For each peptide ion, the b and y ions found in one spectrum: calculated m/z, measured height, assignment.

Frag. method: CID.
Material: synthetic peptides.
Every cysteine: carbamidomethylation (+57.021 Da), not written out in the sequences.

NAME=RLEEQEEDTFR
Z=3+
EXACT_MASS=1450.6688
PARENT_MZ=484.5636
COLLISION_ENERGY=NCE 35
(1130.496 m/z, 3) (b9);(1029.448 m/z, 4) (b8)
(924.406 m/z, 3) (y7);(914.421 m/z, 19) (b7)
(796.347 m/z, 310) (y6);(785.379 m/z, 291) (b6)
(667.305 m/z, 705) (y5);(656.336 m/z, 462) (b5)
(639.286 m/z, 42) (b10++);(591.749 m/z, 10) (y9++)
(565.752 m/z, 203) (b9++);(538.262 m/z, 999) (y4)
(528.278 m/z, 381) (b4);(527.228 m/z, 47) (y8++)
(515.228 m/z, 164) (b8++);(462.707 m/z, 127) (y7++)
(457.714 m/z, 993) (b7++);(423.235 m/z, 238) (y3)
(399.235 m/z, 498) (b3);(393.193 m/z, 870) (b6++)
(334.156 m/z, 148) (y5++);(328.672 m/z, 367) (b5++)
(322.187 m/z, 192) (y2);(270.192 m/z, 173) (b2)
(264.642 m/z, 19) (b4++);(212.121 m/z, 16) (y3++)
(200.121 m/z, 1) (b3++);(175.119 m/z, 73) (y1)
(161.597 m/z, 1) (y2++)
END

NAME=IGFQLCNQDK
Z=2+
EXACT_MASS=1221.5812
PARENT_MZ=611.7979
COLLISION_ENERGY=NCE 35
(1109.504 m/z, 203) (y9);(1076.483 m/z, 159) (b9)
(1052.483 m/z, 74) (y8);(961.456 m/z, 118) (b8)
(905.415 m/z, 408) (y7);(833.397 m/z, 74) (b7)
(777.356 m/z, 999) (y6);(719.354 m/z, 145) (b6)
(664.272 m/z, 956) (y5);(559.324 m/z, 316) (b5)
(555.256 m/z, 307) (y9++);(526.745 m/z, 652) (y8++)
(504.241 m/z, 365) (y4);(453.211 m/z, 118) (y7++)
(446.240 m/z, 445) (b4);(390.198 m/z, 68) (y3)
(389.182 m/z, 45) (y6++);(332.640 m/z, 56) (y5++)
(318.181 m/z, 97) (b3);(262.140 m/z, 101) (y2)
END

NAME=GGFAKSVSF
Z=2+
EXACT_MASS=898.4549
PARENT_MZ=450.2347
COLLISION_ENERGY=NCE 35
(785.419 m/z, 39) (y7);(734.383 m/z, 999) (b8)
(647.351 m/z, 696) (b7);(638.351 m/z, 506) (y6)
(567.314 m/z, 431) (y5);(548.283 m/z, 50) (b6)
(461.251 m/z, 63) (b5);(439.219 m/z, 119) (y4)
(421.724 m/z, 26) (y8++);(393.213 m/z, 999) (y7++)
(367.695 m/z, 45) (b8++);(352.187 m/z, 26) (y3)
(333.156 m/z, 290) (b4);(324.179 m/z, 3) (b7++)
(284.160 m/z, 1) (y5++);(262.119 m/z, 220) (b3)
(253.118 m/z, 678) (y2);(231.129 m/z, 2) (b5++)
(166.086 m/z, 501) (y1)
END

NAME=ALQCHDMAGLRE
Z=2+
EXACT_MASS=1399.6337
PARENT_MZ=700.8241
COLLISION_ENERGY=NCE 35
(1329.604 m/z, 2) (y11);(1253.588 m/z, 5) (b11)
(1216.520 m/z, 142) (y10);(1097.487 m/z, 336) (b10)
(1088.461 m/z, 855) (y9);(984.403 m/z, 100) (b9)
(928.431 m/z, 985) (y8);(927.381 m/z, 347) (b8)
(856.344 m/z, 244) (b7);(791.372 m/z, 844) (y7)
(725.304 m/z, 485) (b6);(676.345 m/z, 916) (y6)
(665.306 m/z, 359) (y11++);(627.298 m/z, 999) (b11++)
(610.277 m/z, 448) (b5);(608.763 m/z, 574) (y10++)
(549.247 m/z, 32) (b10++);(545.304 m/z, 620) (y5)
(544.734 m/z, 277) (y9++);(492.705 m/z, 23) (b9++)
(474.267 m/z, 534) (y4);(473.218 m/z, 104) (b4)
(464.719 m/z, 171) (y8++);(417.246 m/z, 107) (y3)
(396.189 m/z, 19) (y7++);(363.155 m/z, 12) (b6++)
(313.187 m/z, 106) (b3);(304.162 m/z, 184) (y2)
END

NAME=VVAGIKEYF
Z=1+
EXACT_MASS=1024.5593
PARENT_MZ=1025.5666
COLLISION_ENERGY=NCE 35
(926.498 m/z, 14) (y8);(860.488 m/z, 999) (b8)
(827.430 m/z, 314) (y7);(756.393 m/z, 153) (y6)
(699.371 m/z, 53) (y5);(697.424 m/z, 605) (b7)
(586.287 m/z, 320) (y4);(568.382 m/z, 107) (b6)
(458.192 m/z, 2) (y3);(440.287 m/z, 166) (b5)
(329.150 m/z, 7) (y2);(327.203 m/z, 29) (b4)
END

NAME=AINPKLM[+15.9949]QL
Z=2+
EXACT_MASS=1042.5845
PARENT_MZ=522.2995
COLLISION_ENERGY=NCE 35
(972.555 m/z, 1) (y8);(912.497 m/z, 58) (b8)
(859.471 m/z, 648) (y7);(784.439 m/z, 262) (b7)
(745.428 m/z, 733) (y6);(648.375 m/z, 22) (y5)
(637.403 m/z, 35) (b6);(486.781 m/z, 28) (y8++)
(456.752 m/z, 572) (b8++);(430.239 m/z, 999) (y7++)
(407.196 m/z, 57) (y3);(396.224 m/z, 8) (b4)
(392.723 m/z, 15) (b7++);(373.217 m/z, 17) (y6++)
(299.171 m/z, 335) (b3);(260.160 m/z, 108) (y2)
(185.128 m/z, 223) (b2)
END

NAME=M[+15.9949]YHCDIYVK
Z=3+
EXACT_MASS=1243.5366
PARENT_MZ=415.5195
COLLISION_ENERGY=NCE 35
(999.370 m/z, 25) (b7);(836.307 m/z, 10) (b6)
(797.386 m/z, 17) (y6);(723.223 m/z, 42) (b5)
(637.356 m/z, 25) (y5);(608.196 m/z, 5) (b4)
(549.723 m/z, 243) (b8++);(549.258 m/z, 243) (y8++)
(522.329 m/z, 93) (y4);(500.189 m/z, 82) (b7++)
(467.726 m/z, 206) (y7++);(448.165 m/z, 76) (b3)
(409.245 m/z, 999) (y3);(399.197 m/z, 247) (y6++)
(362.115 m/z, 111) (b5++);(319.181 m/z, 13) (y5++)
(311.106 m/z, 31) (b2);(261.668 m/z, 20) (y4++)
(246.181 m/z, 84) (y2);(224.586 m/z, 16) (b3++)
(205.126 m/z, 30) (y3++);(147.113 m/z, 106) (y1)
END

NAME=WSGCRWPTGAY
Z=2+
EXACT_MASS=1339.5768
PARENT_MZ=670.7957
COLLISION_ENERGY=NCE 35
(1159.510 m/z, 36) (b10);(1154.505 m/z, 67) (y10)
(1088.473 m/z, 35) (b9);(1067.473 m/z, 224) (y9)
(1031.452 m/z, 125) (b8);(1010.451 m/z, 25) (y8)
(930.404 m/z, 40) (b7);(850.421 m/z, 58) (y7)
(833.351 m/z, 401) (b6);(694.320 m/z, 92) (y6)
(647.272 m/z, 165) (b5);(580.259 m/z, 999) (b10++)
(577.756 m/z, 25) (y10++);(544.740 m/z, 54) (b9++)
(534.240 m/z, 136) (y9++);(516.229 m/z, 49) (b8++)
(508.240 m/z, 436) (y5);(491.171 m/z, 91) (b4)
(417.179 m/z, 2) (b6++);(411.187 m/z, 30) (y4)
(331.140 m/z, 5) (b3);(324.140 m/z, 3) (b5++)
(310.140 m/z, 35) (y3);(274.119 m/z, 51) (b2)
(253.118 m/z, 22) (y2)
END

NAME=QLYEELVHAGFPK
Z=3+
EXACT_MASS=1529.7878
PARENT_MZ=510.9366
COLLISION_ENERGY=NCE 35
(1287.637 m/z, 7) (b11);(1012.510 m/z, 6) (b8)
(875.451 m/z, 6) (b7);(776.383 m/z, 8) (b6)
(755.420 m/z, 15) (y7);(701.872 m/z, 44) (y12++)
(692.848 m/z, 52) (b12++);(663.298 m/z, 4) (b5)
(656.352 m/z, 45) (y6);(645.330 m/z, 901) (y11++)
(644.322 m/z, 24) (b11++);(570.788 m/z, 15) (b10++)
(563.798 m/z, 989) (y10++);(519.293 m/z, 54) (y5)
(499.277 m/z, 999) (y9++);(448.255 m/z, 23) (y4)
(434.756 m/z, 551) (y8++);(405.213 m/z, 18) (b3)
(391.234 m/z, 7) (y3);(378.214 m/z, 135) (y7++)
(328.679 m/z, 165) (y6++);(244.166 m/z, 11) (y2)
(242.150 m/z, 50) (b2);(196.121 m/z, 26) (y3++)
END

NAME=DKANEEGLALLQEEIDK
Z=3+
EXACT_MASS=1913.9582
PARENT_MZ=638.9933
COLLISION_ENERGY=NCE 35
(1540.749 m/z, 1) (b14);(1411.706 m/z, 2) (b13)
(1357.721 m/z, 1) (y12);(1282.664 m/z, 6) (b12)
(1228.678 m/z, 5) (y11);(1171.657 m/z, 3) (y10)
(1154.605 m/z, 56) (b11);(1058.573 m/z, 58) (y9)
(1041.521 m/z, 304) (b10);(987.536 m/z, 166) (y8)
(928.437 m/z, 339) (b9);(900.473 m/z, 3) (y16++)
(884.934 m/z, 602) (b16++);(874.452 m/z, 559) (y7)
(857.400 m/z, 190) (b8);(836.425 m/z, 17) (y15++)
(827.420 m/z, 580) (b15++);(770.878 m/z, 447) (b14++)
(761.368 m/z, 999) (y6);(744.316 m/z, 176) (b7)
(706.357 m/z, 414) (b13++);(687.294 m/z, 52) (b6)
(679.364 m/z, 14) (y12++);(641.836 m/z, 3) (b12++)
(633.309 m/z, 98) (y5);(586.332 m/z, 35) (y10++)
(577.806 m/z, 519) (b11++);(558.252 m/z, 47) (b5)
(529.790 m/z, 139) (y9++);(521.264 m/z, 609) (b10++)
(504.266 m/z, 295) (y4);(494.271 m/z, 184) (y8++)
(464.722 m/z, 158) (b9++);(437.729 m/z, 255) (y7++)
(429.209 m/z, 100) (b4);(429.204 m/z, 100) (b8++)
(381.187 m/z, 66) (y6++);(375.224 m/z, 172) (y3)
(372.662 m/z, 45) (b7++);(344.151 m/z, 4) (b6++)
(317.158 m/z, 1) (y5++);(315.166 m/z, 16) (b3)
(279.630 m/z, 2) (b5++);(262.140 m/z, 173) (y2)
(244.129 m/z, 49) (b2);(215.108 m/z, 4) (b4++)
(188.116 m/z, 1) (y3++)
END